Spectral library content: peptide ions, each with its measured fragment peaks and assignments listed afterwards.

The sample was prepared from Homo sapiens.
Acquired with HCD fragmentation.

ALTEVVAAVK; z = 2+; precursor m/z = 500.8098
110.073 3
120.082 6
129.103 16 y1-H2O
130.087 9 y1-NH3
147.114 18 y1
157.135 95 a2
175.120 4
185.095 4
185.130 41 b2
187.109 20
187.145 5 internal LT-CO
189.089 3
197.130 3 internal LT-H2O
200.141 3
201.125 3
203.104 17 internal TE-CO
213.089 7 internal TE-H2O
215.141 6 internal LT
230.079 4
231.099 28 internal TE
242.152 7 internal VAA
246.183 10 y2
260.199 3
268.168 8 b3-H2O
270.183 3 internal VVA
286.178 8 b3
312.157 3 internal TEV-H2O
313.226 4
317.221 15 y3
330.169 10 internal TEV
341.221 11 internal VVAA
369.216 7
388.259 22 y4
397.210 6 b4-H2O
399.743 8 y8-H2O^2+
401.203 3
408.748 6 y8^2+
429.241 4 internal TEVV
449.259 8
456.285 14 y9-H2O^2+
466.269 4
470.264 8
472.238 5
477.248 3
482.267 4
482.800 5
487.328 34 y5
491.805 24 prec-H2O^2+
496.280 5 b5-H2O
506.290 3
522.809 3
553.302 8
571.313 17
586.397 62 y6
652.359 3
666.389 4 b7-H2O
670.383 4
697.433 4 y7-H2O
715.441 43 y7
737.425 6 b8-H2O
746.408 6
798.475 3 y8-H2O
816.489 100 y8
826.473 9
Assignment confidence: 99%

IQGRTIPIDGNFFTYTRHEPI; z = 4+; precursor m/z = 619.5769
102.055 28 imm E
110.072 12 imm H
120.081 97 imm F
129.102 19
130.087 11
131.118 15
136.075 14 imm Y
147.113 33
171.150 11
183.149 45
211.145 20 y2-H2O
229.155 100 y2
231.114 44 internal FT-H2O
242.150 10 b2
249.124 55 internal FT
259.108 28
277.119 21
287.099 10 internal DGN
321.209 53
326.171 10 internal PID
327.192 15
335.205 11 b6^2+
357.250 63
369.735 15
383.733 18 b7^2+
388.150 23
470.332 14
528.328 15 a5
535.220 10
556.321 40 b5
598.391 9
602.964 19 y15^3+
641.409 31 a6
665.360 16
666.355 15
669.407 75 b6
684.804 10
685.422 49
691.925 12
741.360 20 y12^2+
745.396 18 y19^3+
745.714 10
752.412 15 y6
764.428 11
771.964 10
773.356 8
779.439 14
782.396 12
788.076 15 y20^3+
788.390 16
789.869 20 y13-H2O^2+
790.371 23 y13-NH3^2+
798.878 44 y13^2+
832.493 46
855.418 14 y14^2+
903.942 26 y15^2+
915.474 16 y7
916.464 9
961.541 28
980.511 14
1004.004 13
1016.516 30 y8
1163.584 19 y9
1368.599 10
Assignment confidence: 99%

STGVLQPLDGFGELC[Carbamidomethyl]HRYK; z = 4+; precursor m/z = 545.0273
101.071 24 imm Q
116.071 22
120.081 38 imm F
129.066 11
129.102 25 y1-H2O
131.118 6
136.076 5 imm Y
143.082 15
147.113 9 y1
157.097 5 internal GV
161.092 18 a2
171.077 6 b2-H2O
177.102 6
183.150 33 internal PL-CO
189.087 19 b2
211.144 7 internal PL
228.098 17 b3-H2O
242.150 14 internal LQ
246.109 13 b3
258.146 5 internal TGV
270.181 8 internal GVL
293.663 9
310.176 5 y2
317.182 24 a4
326.171 18 internal PLD
327.167 12 b4-H2O
345.177 36 b4
422.241 5
430.267 8 a5
438.728 6 y6^2+
440.251 10 b5-H2O
456.209 5
458.262 22 b5
466.279 8 y3
475.290 5
502.266 5
531.262 20 y13^3+
531.762 21 y8^2+
550.296 6
551.289 5
568.312 7 b6-H2O
569.298 5 b6-NH3
586.320 19 b6
603.337 14 y4
605.296 11 y9^2+
625.297 5 y10-NH3^2+
627.273 7
633.807 65 y10^2+
682.315 11 y11-H2O^2+
682.814 12 y11-NH3^2+
683.307 5
691.320 100 y11^2+
732.336 6
738.855 6 y12-H2O^2+
747.861 27 y12^2+
763.367 20 y5
787.384 8 y13-H2O^2+
796.389 80 y13^2+
851.908 13 y14-NH3^2+
876.448 14 y6
1005.479 5
1062.517 17 y8
1266.602 5 y10
1381.622 6 y11
Assignment confidence: 99%